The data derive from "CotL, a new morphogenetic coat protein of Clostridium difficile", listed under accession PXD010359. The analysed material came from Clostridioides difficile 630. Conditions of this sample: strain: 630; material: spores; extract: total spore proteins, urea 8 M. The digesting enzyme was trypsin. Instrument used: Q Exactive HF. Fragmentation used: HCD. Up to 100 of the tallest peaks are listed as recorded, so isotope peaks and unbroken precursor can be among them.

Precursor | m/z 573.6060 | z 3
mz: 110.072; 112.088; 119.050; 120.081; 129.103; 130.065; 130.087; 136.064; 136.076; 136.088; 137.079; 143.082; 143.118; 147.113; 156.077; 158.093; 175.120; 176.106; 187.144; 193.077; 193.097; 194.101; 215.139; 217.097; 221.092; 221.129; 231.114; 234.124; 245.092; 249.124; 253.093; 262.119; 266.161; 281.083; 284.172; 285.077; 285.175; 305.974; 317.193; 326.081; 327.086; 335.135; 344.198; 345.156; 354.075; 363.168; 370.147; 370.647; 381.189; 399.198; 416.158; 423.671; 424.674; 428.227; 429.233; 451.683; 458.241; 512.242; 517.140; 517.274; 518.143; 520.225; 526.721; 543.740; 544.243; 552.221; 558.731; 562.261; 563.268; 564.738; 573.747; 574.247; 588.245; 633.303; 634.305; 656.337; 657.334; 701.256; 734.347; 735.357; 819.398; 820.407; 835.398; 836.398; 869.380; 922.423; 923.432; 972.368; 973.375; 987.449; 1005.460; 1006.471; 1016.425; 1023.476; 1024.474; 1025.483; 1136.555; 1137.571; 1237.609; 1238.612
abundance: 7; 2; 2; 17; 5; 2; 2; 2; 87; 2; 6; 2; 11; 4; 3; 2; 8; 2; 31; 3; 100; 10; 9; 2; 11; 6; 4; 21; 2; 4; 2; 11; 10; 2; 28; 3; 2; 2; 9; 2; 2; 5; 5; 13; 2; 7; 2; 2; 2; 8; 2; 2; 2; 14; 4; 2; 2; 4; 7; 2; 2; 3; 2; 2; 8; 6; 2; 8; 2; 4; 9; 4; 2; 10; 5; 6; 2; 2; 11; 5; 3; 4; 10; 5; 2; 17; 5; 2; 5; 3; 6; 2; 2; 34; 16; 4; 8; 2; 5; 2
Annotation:
immonium H: 110.072
immonium F: 120.081
y(1)-H2O: 129.103
y(1)-NH3: 130.087
immonium Y: 136.076
immonium Y 13C: 137.079
y(1): 147.113
internal TI-CO: 187.144
a(2): 193.097
a(2) 13C: 194.101
internal TI: 215.139
b(2): 221.092
internal FT-CO: 221.129
internal FT-H2O: 231.114
internal NF-CO: 234.124
internal FT: 249.124
internal DH: 253.093
internal NF: 262.119
y(2)-H2O: 266.161
y(2): 284.172
y(2) 13C: 285.175
b(3): 335.135
internal NFT-H2O: 345.156
internal NFT: 363.168
y(3)-H2O: 381.189
y(3): 399.198
internal YDH: 416.158
y(9)++: 512.242
y(4): 562.261
y(4) 13C: 563.268
y(5): 633.303
y(5) 13C: 634.305
y(6): 734.347
y(6) 13C: 735.357
y(7): 835.398
y(7) 13C: 836.398
y(8): 922.423
y(8) 13C: 923.432
y(9)-H2O: 1005.460
y(9)-H2O 13C: 1006.471
y(9): 1023.476
y(9) 13C: 1024.474
y(9) 13C2: 1025.483
y(10): 1136.555
y(11): 1237.609
y(11) 13C: 1238.612
Best candidate: GYNFTITSTTAYDHK
Conf.: almost certain
Other contenders: n/a
Modified residues: none; Molecular formula: C77H111N19O26; Cleavages seen: 13 of 14; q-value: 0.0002; Precursor neutral mass: 1717.796 Da; Stretches of unproven order: G1-Y2